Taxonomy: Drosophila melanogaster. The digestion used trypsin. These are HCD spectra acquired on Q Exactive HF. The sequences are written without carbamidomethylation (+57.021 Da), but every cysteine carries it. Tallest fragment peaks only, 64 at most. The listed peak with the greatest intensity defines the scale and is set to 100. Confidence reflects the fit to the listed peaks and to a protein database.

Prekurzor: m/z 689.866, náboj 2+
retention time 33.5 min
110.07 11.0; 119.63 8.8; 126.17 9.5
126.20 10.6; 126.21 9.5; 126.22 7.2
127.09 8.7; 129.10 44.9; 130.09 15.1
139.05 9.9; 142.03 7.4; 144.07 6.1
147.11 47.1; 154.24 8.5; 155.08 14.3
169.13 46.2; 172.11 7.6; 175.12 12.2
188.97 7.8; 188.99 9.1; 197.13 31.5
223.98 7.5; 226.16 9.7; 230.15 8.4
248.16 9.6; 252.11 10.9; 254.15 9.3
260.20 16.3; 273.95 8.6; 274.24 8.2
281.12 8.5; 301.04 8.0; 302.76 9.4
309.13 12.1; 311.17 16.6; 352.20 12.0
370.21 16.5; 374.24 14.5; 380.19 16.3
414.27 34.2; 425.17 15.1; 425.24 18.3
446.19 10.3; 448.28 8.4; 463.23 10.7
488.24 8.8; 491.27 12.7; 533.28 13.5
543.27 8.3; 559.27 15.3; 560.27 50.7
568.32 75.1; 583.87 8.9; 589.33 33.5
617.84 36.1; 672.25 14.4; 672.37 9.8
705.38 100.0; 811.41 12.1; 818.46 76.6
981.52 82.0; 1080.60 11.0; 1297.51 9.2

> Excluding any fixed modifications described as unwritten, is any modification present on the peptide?
Negative.

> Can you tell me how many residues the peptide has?
A total of 13 residues.

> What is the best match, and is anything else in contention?
1. GSGPVYIHGHNIK 99%

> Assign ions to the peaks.
147.11 -> y1 +K, 260.20 -> y2 +I, 374.24 -> y3 +N, 568.32 -> y5 +GH, 705.38 -> y6 +H, 818.46 -> y7 +I, 981.52 -> y8 +Y, 491.27 -> y8++, 1080.60 -> y9 +V, 589.33 -> y10++ +P, 617.84 -> y11++ +G, 811.41 -> b8, 560.27 -> b11++ +GHN, 129.10 -> y1-H2O, 130.09 -> y1-NH3, 281.12 -> b4-H2O, 380.19 -> b5-H2O, 127.09 -> int GP-CO, 155.08 -> int GP, 169.13 -> int PV-CO, 197.13 -> int PV, 254.15 -> int GPV, 309.13 -> int GHN, 446.19 -> int HGHN, 110.07 -> immonium H

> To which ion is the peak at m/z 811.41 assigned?
The identity of the m/z 811.41 peak is b8: the first 8 residues (GSGPVYIH), charge 1+.